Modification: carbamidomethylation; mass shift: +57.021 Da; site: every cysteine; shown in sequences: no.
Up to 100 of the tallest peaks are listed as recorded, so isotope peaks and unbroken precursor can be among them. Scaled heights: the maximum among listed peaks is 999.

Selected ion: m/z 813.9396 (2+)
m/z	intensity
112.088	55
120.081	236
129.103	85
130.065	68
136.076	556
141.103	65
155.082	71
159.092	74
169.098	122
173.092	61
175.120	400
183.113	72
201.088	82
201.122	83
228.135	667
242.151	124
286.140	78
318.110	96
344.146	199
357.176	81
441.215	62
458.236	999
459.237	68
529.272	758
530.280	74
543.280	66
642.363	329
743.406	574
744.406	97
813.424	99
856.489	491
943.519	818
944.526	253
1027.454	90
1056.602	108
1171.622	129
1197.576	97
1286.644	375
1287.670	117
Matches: {"GAVLDDLSLTIAPGER": "99%"}
Elemental formula: C70H119N19O25; Calculated mass: 1625.8625 Da; Precursor error: +1.3 ppm; Source protein: ABC transporter related protein (Pden_0739, A1B007); Observed mass: 1625.865 Da
Labelled peaks: 112.09 (imm(R-NH3)); 141.10 (int(AP-CO)); 155.08 (int(PG)); 169.10 (int(AP)); 175.12 (y1); 183.11 (int(LS-H2O)); 201.12 (int(LS)); 228.14 (b3); 344.15 (int(LDD)); 441.22 (y4-NH3); 458.24 (y4); 459.24 (y4 isotope); 529.27 (y5); 530.28 (y5 isotope); 642.36 (y6); 743.41 (y7); 744.41 (y7 isotope); 856.49 (y8); 943.52 (y9); 944.53 (y9 isotope); 1056.60 (y10); 1171.62 (y11); 1286.64 (y12)

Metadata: The sample analysed here came from Paracoccus denitrificans PD1222. Mid-exponential cells in minimal medium with succinate or glycolate; SDS lysis with heat and sonication, TCEP reduction, iodoacetamide alkylation, SP3 cleanup, trypsin digestion, C18 desalting; LC-MS/MS on Q Exactive. Experimental condition: strain: PD1222; material: cells; time: mid-exponential phase; extract: SDS lysate, tryptic peptides (SP3). For digestion, trypsin was used. Measurements were performed with Q Exactive as the instrument.